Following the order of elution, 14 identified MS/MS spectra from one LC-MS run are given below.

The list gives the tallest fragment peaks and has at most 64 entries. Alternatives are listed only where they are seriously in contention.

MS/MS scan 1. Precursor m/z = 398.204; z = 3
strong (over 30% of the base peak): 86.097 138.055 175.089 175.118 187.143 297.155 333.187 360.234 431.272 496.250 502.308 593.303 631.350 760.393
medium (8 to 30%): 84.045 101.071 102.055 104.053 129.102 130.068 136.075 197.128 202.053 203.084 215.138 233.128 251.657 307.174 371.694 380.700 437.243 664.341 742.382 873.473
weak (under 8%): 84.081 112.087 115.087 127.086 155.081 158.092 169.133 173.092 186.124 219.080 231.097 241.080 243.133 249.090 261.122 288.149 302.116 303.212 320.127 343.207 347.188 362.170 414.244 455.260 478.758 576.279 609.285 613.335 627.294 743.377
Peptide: AM(+15.99)TLEEAAGKR
Match probability: 99%
Peaks accounted for:
84.045: imm E-H2O
84.081: imm K-NH3
86.097: imm L/I
102.055: imm E
104.053: imm M
112.087: imm R-NH3
155.081: b2-CH4SO
158.092: y1-NH3
175.118: y1
219.080: b2
251.657: y5^2
302.116: b3-H2O
303.212: y2
307.174: y6-H2O^2
320.127: b3
343.207: y3-NH3
360.234: y3
371.694: y7-H2O^2
380.700: y7^2
414.244: y4-NH3
431.272: y4
437.243: y8^2
478.758: y9-H2O^2
502.308: y5
613.335: y6-H2O
627.294: b6-CH4SO
631.350: y6
742.382: y7-H2O
760.393: y7
873.473: y8

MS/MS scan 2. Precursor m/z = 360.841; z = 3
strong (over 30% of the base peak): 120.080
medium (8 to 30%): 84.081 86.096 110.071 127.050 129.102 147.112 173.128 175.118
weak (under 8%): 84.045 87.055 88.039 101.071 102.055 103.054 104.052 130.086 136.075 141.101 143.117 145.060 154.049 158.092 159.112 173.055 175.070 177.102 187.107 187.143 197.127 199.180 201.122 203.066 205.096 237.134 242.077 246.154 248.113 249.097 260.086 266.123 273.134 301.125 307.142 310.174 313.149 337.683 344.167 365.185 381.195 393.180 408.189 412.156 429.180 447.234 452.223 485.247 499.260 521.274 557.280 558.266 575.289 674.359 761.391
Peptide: FGDSVQHYK
Match probability: 99%
Peaks accounted for:
84.045: imm Q-NH3
84.081: imm K-NH3
88.039: imm D
101.071: imm Q
110.071: imm H
120.080: imm F
129.102: y1-H2O
130.086: y1-NH3
136.075: imm Y
145.060: internal-GD-CO
147.112: y1
159.112: internal-SV-CO
173.055: internal-GD
175.070: internal-DS-CO
177.102: a2
187.107: internal-SV
203.066: internal-DS
205.096: b2
242.077: internal-GDS-H2O
260.086: internal-GDS
266.123: internal-QH
273.134: internal-HY-CO
301.125: internal-HY
310.174: y2
337.683: y5^2
381.195: y6^2
447.234: y3
452.223: internal-SVQH
557.280: y4-H2O
558.266: y4-NH3
575.289: y4
674.359: y5
761.391: y6

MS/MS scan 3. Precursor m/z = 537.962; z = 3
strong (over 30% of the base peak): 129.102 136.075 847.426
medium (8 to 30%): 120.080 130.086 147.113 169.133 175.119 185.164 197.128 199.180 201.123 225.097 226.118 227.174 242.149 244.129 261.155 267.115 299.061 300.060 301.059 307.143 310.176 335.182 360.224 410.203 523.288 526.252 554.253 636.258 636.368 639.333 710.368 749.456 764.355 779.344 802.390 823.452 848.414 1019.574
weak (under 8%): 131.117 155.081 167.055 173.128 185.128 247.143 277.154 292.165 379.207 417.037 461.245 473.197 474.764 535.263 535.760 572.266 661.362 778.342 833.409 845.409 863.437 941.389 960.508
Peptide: YKDNDKVILYVNK
Match probability: 99%
Peaks accounted for:
129.102: y1-H2O
130.086: y1-NH3
136.075: imm Y
147.113: y1
244.129: y2-NH3
261.155: y2
292.165: b2
310.176: y5-NH3^2
360.224: y3
473.197: internal-KDND
523.288: y4
636.258: b5
636.368: y5
749.456: y6
764.355: b6
845.409: b7-H2O

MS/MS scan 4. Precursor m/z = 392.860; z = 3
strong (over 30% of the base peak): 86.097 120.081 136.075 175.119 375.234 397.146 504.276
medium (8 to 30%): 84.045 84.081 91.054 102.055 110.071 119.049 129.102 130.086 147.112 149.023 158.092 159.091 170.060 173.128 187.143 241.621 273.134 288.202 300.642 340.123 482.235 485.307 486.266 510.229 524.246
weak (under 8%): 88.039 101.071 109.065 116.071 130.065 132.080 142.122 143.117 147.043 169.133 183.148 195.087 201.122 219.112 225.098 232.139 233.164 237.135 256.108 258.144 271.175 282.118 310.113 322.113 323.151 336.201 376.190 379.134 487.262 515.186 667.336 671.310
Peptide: DSHGIYESLR
Match probability: 99%
Peaks accounted for:
84.045: imm E-H2O
86.097: imm L/I
88.039: a1
102.055: imm E
110.071: imm H
136.075: imm Y
158.092: y1-NH3
173.128: internal-SL-CO
175.119: y1
195.087: internal-HG
201.122: internal-SL
225.098: internal-SH
271.175: y2-NH3
282.118: internal-SHG
288.202: y2
322.113: b3-H2O
340.123: b3
375.234: y3
379.134: b4-H2O
397.146: b4
482.235: a5
486.266: y4-H2O
504.276: y4
510.229: b5
667.336: y5

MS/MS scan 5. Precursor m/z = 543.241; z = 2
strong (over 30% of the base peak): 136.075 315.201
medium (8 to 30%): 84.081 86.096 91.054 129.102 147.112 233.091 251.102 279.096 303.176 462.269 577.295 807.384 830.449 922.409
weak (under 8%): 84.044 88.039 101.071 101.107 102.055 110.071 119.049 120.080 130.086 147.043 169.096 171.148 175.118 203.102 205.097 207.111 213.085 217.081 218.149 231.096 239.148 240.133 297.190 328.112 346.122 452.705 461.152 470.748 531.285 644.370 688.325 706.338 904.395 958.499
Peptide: YDTEDFPAK
Match probability: 99%
Peaks accounted for:
84.044: imm E-H2O
84.081: imm K-NH3
88.039: imm D
101.107: imm K
102.055: imm E
120.080: imm F
129.102: y1-H2O
130.086: y1-NH3
136.075: imm Y
147.112: y1
169.096: internal-PA
203.102: internal-TE-CO
213.085: internal-TE-H2O
217.081: internal-DT
218.149: y2
231.096: internal-TE
251.102: a2
279.096: b2
297.190: y3-H2O
315.201: y3
328.112: internal-DTE-H2O
346.122: internal-DTE
452.705: y8-H2O^2
461.152: internal-DTED
462.269: y4
577.295: y5
688.325: y6-H2O
706.338: y6
807.384: y7
904.395: y8-H2O
922.409: y8

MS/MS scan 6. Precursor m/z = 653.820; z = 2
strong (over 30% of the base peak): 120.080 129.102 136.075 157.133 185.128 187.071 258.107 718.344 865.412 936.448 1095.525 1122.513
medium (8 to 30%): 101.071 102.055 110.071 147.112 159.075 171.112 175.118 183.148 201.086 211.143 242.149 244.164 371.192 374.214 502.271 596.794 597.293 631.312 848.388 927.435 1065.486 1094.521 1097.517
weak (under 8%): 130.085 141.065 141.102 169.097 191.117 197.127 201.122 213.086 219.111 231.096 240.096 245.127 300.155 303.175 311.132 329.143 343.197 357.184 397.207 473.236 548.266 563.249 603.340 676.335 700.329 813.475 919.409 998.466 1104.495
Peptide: ALGEAFSEQAQR
Match probability: 99%
Peaks accounted for:
101.071: imm Q
102.055: imm E
120.080: imm F
157.133: a2
159.075: internal-GE-CO
171.112: internal-LG
175.118: y1
185.128: b2
187.071: internal-GE
191.117: internal-AF-CO
201.086: internal-EA
219.111: internal-AF
240.096: internal-EQ-H2O
242.149: b3
258.107: internal-EQ
300.155: internal-LGE
303.175: y2
311.132: internal-EQA-H2O
329.143: internal-EQA
343.197: a4
357.184: y3-NH3
371.192: b4
374.214: y3
502.271: y4
631.312: y5
700.329: y6-H2O
718.344: y6
848.388: y7-NH3
865.412: y7
936.448: y8
1065.486: y9
1104.495: y10-H2O
1122.513: y10

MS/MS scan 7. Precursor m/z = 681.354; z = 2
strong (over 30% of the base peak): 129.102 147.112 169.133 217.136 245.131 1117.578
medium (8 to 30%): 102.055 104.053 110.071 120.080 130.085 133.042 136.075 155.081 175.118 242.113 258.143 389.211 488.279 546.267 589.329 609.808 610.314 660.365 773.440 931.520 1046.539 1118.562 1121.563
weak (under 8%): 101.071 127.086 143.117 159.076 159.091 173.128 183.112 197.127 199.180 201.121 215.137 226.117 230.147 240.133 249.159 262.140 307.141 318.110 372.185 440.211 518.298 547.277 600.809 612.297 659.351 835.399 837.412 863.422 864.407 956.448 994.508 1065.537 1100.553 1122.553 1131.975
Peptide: IMADGTLATVNQK
Match probability: 90%
Peaks accounted for:
101.071: imm Q
104.053: imm M
129.102: y1-H2O
130.085: y1-NH3
147.112: y1
159.076: internal-GT
173.128: internal-TV-CO
183.112: internal-TV-H2O
197.127: internal-TL-H2O
201.121: internal-TV
215.137: internal-TL
217.136: a2
245.131: b2
258.143: y2-NH3
318.110: internal-MAD
372.185: y3-NH3
389.211: y3
488.279: y4
589.329: y5
660.365: y6
773.440: y7
931.520: y9
1046.539: y10
1100.553: y11-NH3
1117.578: y11

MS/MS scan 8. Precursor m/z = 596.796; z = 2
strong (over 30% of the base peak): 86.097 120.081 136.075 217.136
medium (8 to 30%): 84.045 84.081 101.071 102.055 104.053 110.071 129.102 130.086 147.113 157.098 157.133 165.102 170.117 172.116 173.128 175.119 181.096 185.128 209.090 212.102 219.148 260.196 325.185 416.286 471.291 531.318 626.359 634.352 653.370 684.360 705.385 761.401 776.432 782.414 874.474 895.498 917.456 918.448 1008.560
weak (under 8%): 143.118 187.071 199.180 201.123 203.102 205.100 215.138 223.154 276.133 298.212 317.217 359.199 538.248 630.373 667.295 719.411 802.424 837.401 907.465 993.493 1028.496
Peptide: FQDGDVDGVIK
Match probability: 99%
Peaks accounted for:
84.045: imm Q-NH3
84.081: imm K-NH3
86.097: imm L/I
101.071: imm Q
120.081: imm F
129.102: y1-H2O
130.086: y1-NH3
147.113: y1
260.196: y2
276.133: b2
416.286: y4
531.318: y5
630.373: y6
802.424: y8
917.456: y9
1028.496: y10-NH3

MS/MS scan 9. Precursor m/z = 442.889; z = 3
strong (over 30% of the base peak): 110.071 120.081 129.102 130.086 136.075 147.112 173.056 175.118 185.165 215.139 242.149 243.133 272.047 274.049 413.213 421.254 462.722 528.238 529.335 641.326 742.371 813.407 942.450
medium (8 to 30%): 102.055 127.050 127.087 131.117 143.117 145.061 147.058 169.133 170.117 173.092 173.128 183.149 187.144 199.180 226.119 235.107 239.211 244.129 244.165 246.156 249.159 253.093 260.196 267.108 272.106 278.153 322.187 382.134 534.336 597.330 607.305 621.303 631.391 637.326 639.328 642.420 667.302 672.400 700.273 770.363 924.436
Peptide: DGVIEATIDHEK
Match probability: 99%
Peaks accounted for:
102.055: imm E
110.071: imm H
129.102: y1-H2O
130.086: y1-NH3
145.061: a2
147.112: y1
173.056: b2
244.129: a3
382.134: internal-DHE
413.213: y3
462.722: y8-H2O^2
528.238: y4
641.326: y5
742.371: y6
813.407: y7
924.436: y8-H2O
942.450: y8

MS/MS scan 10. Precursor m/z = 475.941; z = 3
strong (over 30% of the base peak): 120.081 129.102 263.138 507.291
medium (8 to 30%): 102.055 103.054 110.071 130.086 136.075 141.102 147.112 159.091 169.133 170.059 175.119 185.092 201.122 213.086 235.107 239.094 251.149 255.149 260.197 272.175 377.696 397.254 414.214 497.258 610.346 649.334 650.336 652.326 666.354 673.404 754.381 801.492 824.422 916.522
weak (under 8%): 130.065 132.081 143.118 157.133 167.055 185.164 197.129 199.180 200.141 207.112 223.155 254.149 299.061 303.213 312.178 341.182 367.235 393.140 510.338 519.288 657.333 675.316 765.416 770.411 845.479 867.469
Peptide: EGLIPDKYIHIK
Match probability: 99%
Peaks accounted for:
102.055: a1
110.071: imm H
129.102: y1-H2O
130.086: y1-NH3
136.075: imm Y
147.112: y1
260.197: y2
341.182: internal-PDK
397.254: y3
414.214: internal-YIH
507.291: y8^2
510.338: y4
673.404: y5
754.381: internal-PDKYIH
801.492: y6
916.522: y7

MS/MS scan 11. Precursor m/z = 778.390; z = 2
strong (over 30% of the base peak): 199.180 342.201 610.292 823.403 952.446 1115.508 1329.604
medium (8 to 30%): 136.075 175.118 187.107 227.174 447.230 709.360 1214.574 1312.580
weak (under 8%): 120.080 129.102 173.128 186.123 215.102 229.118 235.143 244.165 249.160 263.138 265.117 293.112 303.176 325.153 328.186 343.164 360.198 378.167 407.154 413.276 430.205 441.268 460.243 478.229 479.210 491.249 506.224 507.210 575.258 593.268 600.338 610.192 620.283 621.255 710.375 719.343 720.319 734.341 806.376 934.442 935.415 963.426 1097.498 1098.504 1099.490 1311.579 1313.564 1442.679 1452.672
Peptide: IIDVYENVYSGQR
Match probability: 99%
Peaks accounted for:
136.075: imm Y
175.118: y1
187.107: internal-DV-CO
199.180: a2
215.102: internal-DV
227.174: b2
229.118: internal-ID
235.143: internal-VY-CO
263.138: internal-VY
265.117: internal-YE-CO
293.112: internal-YE
303.176: y2
328.186: internal-IDV
342.201: b3
360.198: y3
378.167: internal-DVY
407.154: internal-YEN
413.276: a4
430.205: y4-NH3
441.268: b4
447.230: y4
491.249: internal-IDVY
506.224: internal-VYEN
507.210: internal-DVYE
593.268: y5-NH3
610.292: y5
709.360: y6
806.376: y7-NH3
823.403: y7
934.442: y8-H2O
935.415: y8-NH3
952.446: y8
1097.498: y9-H2O
1098.504: y9-H2O 13C
1115.508: y9
1214.574: y10
1312.580: y11-NH3
1329.604: y11
1442.679: y12

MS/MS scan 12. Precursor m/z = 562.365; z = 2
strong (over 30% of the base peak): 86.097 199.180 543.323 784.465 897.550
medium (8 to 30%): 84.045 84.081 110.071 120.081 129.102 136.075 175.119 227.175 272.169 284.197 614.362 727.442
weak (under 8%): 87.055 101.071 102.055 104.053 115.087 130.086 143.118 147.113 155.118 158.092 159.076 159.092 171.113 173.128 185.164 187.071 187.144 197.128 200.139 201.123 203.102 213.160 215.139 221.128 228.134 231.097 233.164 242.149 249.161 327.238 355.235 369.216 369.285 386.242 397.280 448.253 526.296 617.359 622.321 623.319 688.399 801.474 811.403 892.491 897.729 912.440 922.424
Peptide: LILGLAPTGLR
Match probability: 99%
Peaks accounted for:
86.097: imm L/I
143.118: internal-LG-CO
158.092: y1-NH3
159.076: internal-TG
171.113: internal-LG
175.119: y1
199.180: a2
227.175: b2
242.149: internal-GLA
272.169: y5^2
284.197: internal-ILG
355.235: internal-LGLA
369.285: a4
397.280: b4
526.296: y5-NH3
543.323: y5
614.362: y6
727.442: y7
784.465: y8
897.550: y9

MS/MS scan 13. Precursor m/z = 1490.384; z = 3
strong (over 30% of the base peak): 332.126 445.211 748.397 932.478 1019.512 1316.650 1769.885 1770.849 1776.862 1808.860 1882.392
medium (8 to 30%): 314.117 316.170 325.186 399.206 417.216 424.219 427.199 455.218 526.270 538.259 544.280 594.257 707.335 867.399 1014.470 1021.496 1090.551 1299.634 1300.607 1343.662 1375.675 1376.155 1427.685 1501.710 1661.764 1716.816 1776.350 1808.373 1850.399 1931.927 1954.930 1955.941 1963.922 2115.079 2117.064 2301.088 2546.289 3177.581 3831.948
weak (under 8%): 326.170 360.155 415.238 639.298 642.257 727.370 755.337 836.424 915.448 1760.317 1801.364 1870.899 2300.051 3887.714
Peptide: EMALVYFPSPEIDIDRPAM(+15.99)YPFTPEVQPEASPSPLNYGGK
Match probability: 90%
Peaks accounted for:
314.117: b3-H2O
316.170: internal-MAL
325.186: internal-VQP
326.170: internal-PEV
332.126: b3
415.238: internal-MALV
417.216: a4
424.219: y4
427.199: b4-H2O
445.211: b4
526.270: b5-H2O
538.259: y5
544.280: b5
639.298: internal-PSPEID
707.335: b6
748.397: y7
915.448: y9-NH3
932.478: y9
1019.512: y10
1090.551: y11
1299.634: y13-NH3
1316.650: y13
1427.685: y14-NH3
1716.816: b30-H2O^2
1760.317: b31-H2O^2
1769.885: y17
1808.373: y33^2
1808.860: b32-H2O^2
1870.899: y18
1954.930: y35-NH3^2
1955.941: b17-H2O

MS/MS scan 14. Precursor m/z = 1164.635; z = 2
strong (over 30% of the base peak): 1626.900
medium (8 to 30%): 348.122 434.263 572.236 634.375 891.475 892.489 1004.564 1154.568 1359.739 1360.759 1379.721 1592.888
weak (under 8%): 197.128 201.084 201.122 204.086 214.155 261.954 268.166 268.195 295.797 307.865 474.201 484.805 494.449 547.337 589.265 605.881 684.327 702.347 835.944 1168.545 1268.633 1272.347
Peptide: QIAEM(+15.99)LPGILNQLGAESLSSLK
Match probability: 90%
Peaks accounted for:
201.122: internal-SL
214.155: a2
268.166: internal-LPG
348.122: internal-AEM(+15.99)
434.263: y4
547.337: y5
572.236: b5-NH3
589.265: b5
634.375: y6
684.327: b6-H2O
702.347: b6
891.475: y9
1004.564: y10
1359.739: y13
1626.900: y16

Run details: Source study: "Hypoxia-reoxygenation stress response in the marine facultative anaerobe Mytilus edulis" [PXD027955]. Species of origin: Mytilus edulis. Sample conditions: material: digestive gland mitochondria; extract: phosphoprotein enrichment; treatment: hypoxia-reoxygenation (10 min anoxia, 15 min reoxygenation). The proteins underwent trypsin digestion. Note that the instrument was Q Exactive.